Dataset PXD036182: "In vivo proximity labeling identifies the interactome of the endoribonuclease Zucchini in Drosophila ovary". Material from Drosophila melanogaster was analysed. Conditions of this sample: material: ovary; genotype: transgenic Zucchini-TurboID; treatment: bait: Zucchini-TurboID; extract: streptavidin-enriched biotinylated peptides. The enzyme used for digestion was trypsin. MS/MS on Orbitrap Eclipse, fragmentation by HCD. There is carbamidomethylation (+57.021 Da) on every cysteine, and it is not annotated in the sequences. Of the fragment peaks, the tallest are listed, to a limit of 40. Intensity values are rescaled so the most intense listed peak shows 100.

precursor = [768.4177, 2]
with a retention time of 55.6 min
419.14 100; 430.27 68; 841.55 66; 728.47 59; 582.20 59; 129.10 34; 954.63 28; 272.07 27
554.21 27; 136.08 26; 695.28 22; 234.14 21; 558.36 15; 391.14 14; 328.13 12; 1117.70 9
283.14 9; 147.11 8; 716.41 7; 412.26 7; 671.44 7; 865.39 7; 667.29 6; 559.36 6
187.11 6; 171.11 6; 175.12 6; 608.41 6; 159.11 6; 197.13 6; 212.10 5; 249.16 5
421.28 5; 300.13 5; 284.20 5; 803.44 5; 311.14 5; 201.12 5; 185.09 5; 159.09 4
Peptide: [-17.0265]-QCFYILGLKPVSK (99%)
Precursor mass error: -0.6 ppm
Matched intensity: 91%
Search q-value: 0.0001
Protein match: Probable arginine--tRNA ligase, cytoplasmic (ArgRS, Q9VXN4)
Species: Drosophila melanogaster
Precursor neutral mass: 1534.821 Da
Stretches of unproven order: Q1-C2, P10-V11
Fragment ions: 147.11 y(1), 234.14 y(2), 430.27 y(4), 558.36 y(5), 671.44 y(6), 728.47 y(7), 841.55 y(8), 421.28 y(8)++, 954.63 y(9), 1117.70 y(10), 559.36 y(10)++, 272.07 b(2), 419.14 b(3), 582.20 b(4), 695.28 b(5), 865.39 b(7), 129.10 y(1)-H2O, 412.26 y(4)-H2O, 391.14 a(3), 554.21 a(4), 667.29 a(5), 159.11 internal-VS-CO, 171.11 internal-LG, 187.11 internal-VS, 197.13 internal-PV, 283.14 internal-FY-CO, 284.20 internal-ILG, 311.14 internal-FY, 136.08 Imm-Y